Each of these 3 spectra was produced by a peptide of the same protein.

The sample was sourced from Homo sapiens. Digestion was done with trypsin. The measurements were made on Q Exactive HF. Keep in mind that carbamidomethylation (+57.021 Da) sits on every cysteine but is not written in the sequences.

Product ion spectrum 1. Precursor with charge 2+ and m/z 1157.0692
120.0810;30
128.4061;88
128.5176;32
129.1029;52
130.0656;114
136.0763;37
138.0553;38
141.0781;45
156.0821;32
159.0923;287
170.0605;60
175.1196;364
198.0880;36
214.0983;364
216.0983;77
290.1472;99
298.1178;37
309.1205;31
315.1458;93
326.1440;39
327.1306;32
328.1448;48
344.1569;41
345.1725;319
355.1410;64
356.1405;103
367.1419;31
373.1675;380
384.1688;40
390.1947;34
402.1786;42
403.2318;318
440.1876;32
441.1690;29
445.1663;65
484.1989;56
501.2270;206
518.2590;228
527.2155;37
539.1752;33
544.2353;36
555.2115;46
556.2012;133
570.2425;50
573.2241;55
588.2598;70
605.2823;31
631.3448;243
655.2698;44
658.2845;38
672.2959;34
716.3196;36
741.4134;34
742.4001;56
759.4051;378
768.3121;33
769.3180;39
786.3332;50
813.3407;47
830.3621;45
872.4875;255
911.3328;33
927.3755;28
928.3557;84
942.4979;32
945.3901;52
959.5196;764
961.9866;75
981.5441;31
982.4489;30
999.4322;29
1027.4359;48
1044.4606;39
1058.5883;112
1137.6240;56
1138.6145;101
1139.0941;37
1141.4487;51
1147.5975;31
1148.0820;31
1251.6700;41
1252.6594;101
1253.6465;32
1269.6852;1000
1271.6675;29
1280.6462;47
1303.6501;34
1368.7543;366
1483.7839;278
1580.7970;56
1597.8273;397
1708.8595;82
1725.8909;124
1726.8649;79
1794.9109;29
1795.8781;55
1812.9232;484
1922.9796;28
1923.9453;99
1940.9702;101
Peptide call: WWQSQNDVNPVSLQLDLDR (confidence 0.99)
Fragment annotation: W immonium = 159.0923, y1 = 175.1196, internal QS-H2O = 198.0880, internal QS = 216.0983, y2 = 290.1472, internal WQ = 315.1458, internal QSQ = 344.1569, a2 = 345.1725, b2 = 373.1675, internal WQS-H2O = 384.1688, internal WQS = 402.1786, y3 = 403.2318, internal SQND = 445.1663, b3-NH3 = 484.1989, b3 = 501.2270, y4 = 518.2590, b4 = 588.2598, y5 = 631.3448, b5 = 716.3196, y13 2+ = 742.4001, y6 = 759.4051, b6-NH3 = 813.3407, b6 = 830.3621, y7 = 872.4875, b7-H2O = 927.3755, b7-NH3 = 928.3557, y8-NH3 = 942.4979, b7 = 945.3901, y8 = 959.5196, y17-H2O 2+ = 961.9866, b8-NH3 = 1027.4359, b8 = 1044.4606, y9 = 1058.5883, y10-H2O = 1137.6240, y10-NH3 = 1138.6145, y11-H2O = 1251.6700, y11-NH3 = 1252.6594, y11 = 1269.6852, y12 = 1368.7543, y13 = 1483.7839, y14-NH3 = 1580.7970, y14 = 1597.8273, y15-NH3 = 1708.8595, y15 = 1725.8909, y16-H2O = 1794.9109, b15 = 1795.8781, y16 = 1812.9232, y17-H2O = 1922.9796, y17-NH3 = 1923.9453, y17 = 1940.9702

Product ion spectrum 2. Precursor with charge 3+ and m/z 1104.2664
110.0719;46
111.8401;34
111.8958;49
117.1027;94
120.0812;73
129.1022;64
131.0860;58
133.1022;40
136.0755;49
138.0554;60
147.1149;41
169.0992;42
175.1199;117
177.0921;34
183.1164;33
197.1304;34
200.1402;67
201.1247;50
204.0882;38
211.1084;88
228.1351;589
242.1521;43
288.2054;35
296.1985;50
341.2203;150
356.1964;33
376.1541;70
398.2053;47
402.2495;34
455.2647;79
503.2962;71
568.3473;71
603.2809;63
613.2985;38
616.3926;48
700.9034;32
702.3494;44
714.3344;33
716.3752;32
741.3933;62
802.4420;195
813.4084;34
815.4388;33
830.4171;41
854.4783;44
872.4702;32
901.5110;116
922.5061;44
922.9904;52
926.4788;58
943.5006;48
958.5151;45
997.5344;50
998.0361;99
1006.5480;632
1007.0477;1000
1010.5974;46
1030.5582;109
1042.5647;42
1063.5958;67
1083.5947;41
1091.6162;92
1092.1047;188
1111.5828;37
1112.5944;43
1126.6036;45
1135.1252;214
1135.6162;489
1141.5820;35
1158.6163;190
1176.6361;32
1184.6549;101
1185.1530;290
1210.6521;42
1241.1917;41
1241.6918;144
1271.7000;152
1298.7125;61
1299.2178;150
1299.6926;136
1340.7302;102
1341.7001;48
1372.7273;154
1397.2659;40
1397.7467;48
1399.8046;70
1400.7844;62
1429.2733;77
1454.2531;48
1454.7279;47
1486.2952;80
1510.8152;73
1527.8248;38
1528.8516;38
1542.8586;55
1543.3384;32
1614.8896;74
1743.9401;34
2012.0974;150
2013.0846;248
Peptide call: VQLNLM(+15.99)DLVSGIPATQSQKIQEVGEITNLR (confidence 0.99)
Fragment annotation: internal PA = 169.0992, y1 = 175.1199, a2 = 200.1402, b2-NH3 = 211.1084, b2 = 228.1351, internal QL = 242.1521, y2 = 288.2054, b3 = 341.2203, internal QLN = 356.1964, internal LM(+15.99)D = 376.1541, internal PATQ = 398.2053, y3 = 402.2495, b4 = 455.2647, y4 = 503.2962, b5 = 568.3473, internal PATQSQ = 613.2985, y7 = 802.4420, b7 = 830.4171, y8 = 901.5110, y16 2+ = 922.5061, b8-NH3 = 926.4788, b8 = 943.5006, y18-H2O 2+ = 997.5344, y18-NH3 2+ = 998.0361, y18 2+ = 1006.5480, y18 2+ 13C = 1007.0477, y9 = 1030.5582, b9 = 1042.5647, y20 2+ = 1091.6162, b10-H2O = 1111.5828, b10-H2O 13C = 1112.5944, y21-NH3 2+ = 1126.6036, y21 2+ = 1135.1252, y10-NH3 = 1141.5820, y10 = 1158.6163, y22 2+ = 1184.6549, y23 2+ = 1241.1917, y11 = 1271.7000, y24 2+ = 1298.7125, y24 2+ 13C = 1299.2178, b12 = 1299.6926, y12 = 1399.8046, y13-NH3 = 1510.8152, y14 = 1614.8896, y18 = 2012.0974, y18 13C = 2013.0846

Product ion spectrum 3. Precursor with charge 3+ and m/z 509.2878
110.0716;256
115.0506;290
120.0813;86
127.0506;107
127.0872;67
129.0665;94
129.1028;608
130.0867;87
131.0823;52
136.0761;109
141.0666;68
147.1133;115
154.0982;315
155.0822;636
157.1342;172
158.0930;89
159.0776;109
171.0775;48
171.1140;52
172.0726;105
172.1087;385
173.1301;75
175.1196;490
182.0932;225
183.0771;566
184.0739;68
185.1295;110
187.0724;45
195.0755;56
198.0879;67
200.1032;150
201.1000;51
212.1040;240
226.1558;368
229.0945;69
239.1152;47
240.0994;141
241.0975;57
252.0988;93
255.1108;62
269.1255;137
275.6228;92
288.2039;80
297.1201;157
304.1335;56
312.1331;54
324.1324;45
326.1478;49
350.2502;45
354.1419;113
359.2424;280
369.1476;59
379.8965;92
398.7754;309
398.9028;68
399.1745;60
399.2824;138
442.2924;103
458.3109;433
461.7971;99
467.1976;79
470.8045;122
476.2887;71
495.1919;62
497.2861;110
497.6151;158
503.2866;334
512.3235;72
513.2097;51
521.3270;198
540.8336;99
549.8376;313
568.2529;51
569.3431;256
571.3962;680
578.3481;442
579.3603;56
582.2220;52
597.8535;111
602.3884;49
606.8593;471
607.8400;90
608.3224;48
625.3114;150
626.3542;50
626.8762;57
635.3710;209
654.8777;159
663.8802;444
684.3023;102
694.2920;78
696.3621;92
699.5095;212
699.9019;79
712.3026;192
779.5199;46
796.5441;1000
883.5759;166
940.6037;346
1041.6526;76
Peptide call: QAGGGGGTGSPKLVALR (confidence 0.99)
Fragment annotation: internal GG = 115.0506, internal AG = 129.0665, internal GT-CO = 131.0823, internal GT-H2O = 141.0666, internal AL-CO = 157.1342, y1-NH3 = 158.0930, internal GT = 159.0776, internal VA = 171.1140, internal GGG = 172.0726, a2 = 172.1087, y1 = 175.1196, b2-H2O = 182.0932, b2-NH3 = 183.0771, internal AL = 185.1295, b2 = 200.1032, internal PK = 226.1558, internal GGGG = 229.0945, b3-H2O = 239.1152, b3-NH3 = 240.0994, y2 = 288.2039, b4-NH3 = 297.1201, y6 2+ = 350.2502, b5-NH3 = 354.1419, y3 = 359.2424, y7 2+ = 398.7754, y8 2+ = 442.2924, y4 = 458.3109, y9-H2O 2+ = 461.7971, b7-H2O = 467.1976, y9 2+ = 470.8045, precursor-H2O 3+ = 503.2866, y10-H2O 2+ = 512.3235, y10 2+ = 521.3270, y11-H2O 2+ = 540.8336, y11 2+ = 549.8376, b8-H2O = 568.2529, y12-H2O 2+ = 569.3431, y5 = 571.3962, y12 2+ = 578.3481, y13-H2O 2+ = 597.8535, y13 2+ = 606.8593, y14 2+ = 635.3710, y15-H2O 2+ = 654.8777, y15 2+ = 663.8802, b10-H2O = 712.3026, y7-NH3 = 779.5199, y7 = 796.5441, y8 = 883.5759, y9 = 940.6037, y10 = 1041.6526

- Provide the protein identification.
  Laminin subunit beta-3 (LAMB3, Q13751).

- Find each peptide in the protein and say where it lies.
  WWQSQNDVNPVSLQLDLDR (94-112), VQLNLMDLVSGIPATQSQKIQEVGEITNLR (189-218), QAGGGGGTGSPKLVALR (755-771).

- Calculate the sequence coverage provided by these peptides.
  6% coverage, from 66 of 1172 residues.